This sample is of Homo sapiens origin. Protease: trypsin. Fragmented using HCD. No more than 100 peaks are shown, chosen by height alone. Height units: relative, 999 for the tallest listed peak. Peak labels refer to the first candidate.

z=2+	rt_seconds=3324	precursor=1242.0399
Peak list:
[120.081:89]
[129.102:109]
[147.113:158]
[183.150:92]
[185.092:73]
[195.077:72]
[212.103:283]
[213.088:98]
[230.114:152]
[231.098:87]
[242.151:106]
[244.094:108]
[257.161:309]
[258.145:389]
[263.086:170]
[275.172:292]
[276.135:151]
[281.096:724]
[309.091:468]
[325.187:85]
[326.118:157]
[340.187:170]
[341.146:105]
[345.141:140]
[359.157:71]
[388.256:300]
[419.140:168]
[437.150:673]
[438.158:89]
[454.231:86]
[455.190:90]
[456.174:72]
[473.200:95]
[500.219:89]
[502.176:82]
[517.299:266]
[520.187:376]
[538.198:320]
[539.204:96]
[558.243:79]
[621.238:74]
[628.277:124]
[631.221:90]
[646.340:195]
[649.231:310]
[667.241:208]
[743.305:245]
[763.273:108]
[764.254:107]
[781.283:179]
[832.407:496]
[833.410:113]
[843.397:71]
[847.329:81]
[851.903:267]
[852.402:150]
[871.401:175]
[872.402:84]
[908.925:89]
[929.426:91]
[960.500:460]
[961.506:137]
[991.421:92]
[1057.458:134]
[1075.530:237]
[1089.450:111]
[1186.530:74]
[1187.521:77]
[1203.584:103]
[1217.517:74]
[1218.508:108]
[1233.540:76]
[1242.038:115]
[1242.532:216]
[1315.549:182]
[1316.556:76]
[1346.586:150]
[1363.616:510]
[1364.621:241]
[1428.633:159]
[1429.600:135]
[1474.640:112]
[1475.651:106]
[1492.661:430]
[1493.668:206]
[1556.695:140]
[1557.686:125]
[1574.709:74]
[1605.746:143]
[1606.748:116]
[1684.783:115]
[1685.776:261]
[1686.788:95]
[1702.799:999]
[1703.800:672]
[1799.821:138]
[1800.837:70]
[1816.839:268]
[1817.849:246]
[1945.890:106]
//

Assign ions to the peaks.
147.113	y1 +K
275.172	y2 +Q
388.256	y3 +L
517.299	y4 +E
646.340	y5 +E
832.407	y7 +GE
960.500	y8 +K
1075.530	y9 +D
1203.584	y10 +Q
1363.616	y11 +C(+57.02)
1492.661	y12 +E
1605.746	y13 +L
1702.799	y14 +P
851.903	y14(2+)
1816.839	y15 +N
908.925	y15(2+)
1945.890	y16 +E
437.150	b3 +C(+57.02)FQ(+0.98)
538.198	b4 +T
667.241	b5 +E
781.283	b6 +N
991.421	b8 +PL
129.102	y1-H2O
257.161	y2-H2O
258.145	y2-NH3
1346.586	y11-NH3
1474.640	y12-H2O
1684.783	y14-H2O
1685.776	y14-NH3
843.397	y14-NH3(2+)
1799.821	y15-NH3
419.140	b3-H2O
520.187	b4-H2O
649.231	b5-H2O
763.273	b6-H2O
764.254	b6-NH3
1242.038	precursor(2+)
212.103	internal NP
213.088	internal Q(+0.98)T-H2O
231.098	internal Q(+0.98)T
242.151	internal LQ
244.094	internal EN
325.187	internal NPL
340.187	internal PLE
341.146	internal ENP
345.141	internal TEN
454.231	internal ENPL
500.219	internal PLEC(+57.02)
628.277	internal PLEC(+57.02)Q
743.305	internal PLEC(+57.02)QD
120.081	Imm-F
539.204	b4 isotope
833.410	y7 isotope
852.402	y14(2+) isotope
961.506	y8 isotope
1242.532	precursor(2+) isotope
1364.621	y11 isotope
1475.651	y12-H2O isotope
1493.668	y12 isotope
1606.748	y13 isotope
1686.788	y14-NH3 isotope
1703.800	y14 isotope
1800.837	y15-NH3 isotope
1817.849	y15 isotope

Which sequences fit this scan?
1. C(+57.02)FQ(+0.98)TENPLEC(+57.02)QDKGEEELQK (99%)

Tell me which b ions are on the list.
b3, b4, b5, b6 and b8.